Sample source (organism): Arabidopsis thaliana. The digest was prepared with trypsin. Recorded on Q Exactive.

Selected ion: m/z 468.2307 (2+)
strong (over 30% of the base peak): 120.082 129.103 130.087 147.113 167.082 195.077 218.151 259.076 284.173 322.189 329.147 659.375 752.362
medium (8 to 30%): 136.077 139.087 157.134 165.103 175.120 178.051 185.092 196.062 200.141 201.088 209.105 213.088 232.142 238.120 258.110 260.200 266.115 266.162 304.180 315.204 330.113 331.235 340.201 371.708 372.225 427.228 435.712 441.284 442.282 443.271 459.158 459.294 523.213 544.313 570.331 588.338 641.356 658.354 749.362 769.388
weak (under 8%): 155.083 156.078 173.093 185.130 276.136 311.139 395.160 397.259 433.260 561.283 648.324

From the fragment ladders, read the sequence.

The neutral mass of the precursor (m/z 468.2307, 2+) is 934.447 Da.

In the y series, reading runs from the C-terminus and begins at water plus a proton (19.018):
y1 147.113: +128.095 = K
y2 218.151: +71.038 = A
y3 331.235: +113.084 = L/I
y4 459.294: +128.059 = Q
y5 588.338: +129.044 = E
y6 659.375: +71.037 = A
Spacing between the final y ion and MH+: 276.08 = a gap (could be E + M(+15.99), in either order)

These singly charged ions give only part of the sequence: [276.08]AEQLAK. L stands for leucine or isoleucine, which have the same mass.

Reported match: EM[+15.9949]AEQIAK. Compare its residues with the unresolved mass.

276.08 = EM[+15.9949] (calculated 276.078)
The peptide's calculated mass is 934.443 Da.

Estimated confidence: 0.99
Peak assignments:
147.113: y1
218.151: y2
331.235: y3
459.294: y4
588.338: y5
659.375: y6
129.103: y1-H2O
130.087: y1-NH3
200.141: y2-H2O
441.284: y4-H2O
570.331: y5-H2O
213.088: b2-CH4SO
259.076: b2-H2O
330.113: b3-H2O
459.158: b4-H2O
329.147: internal AEQ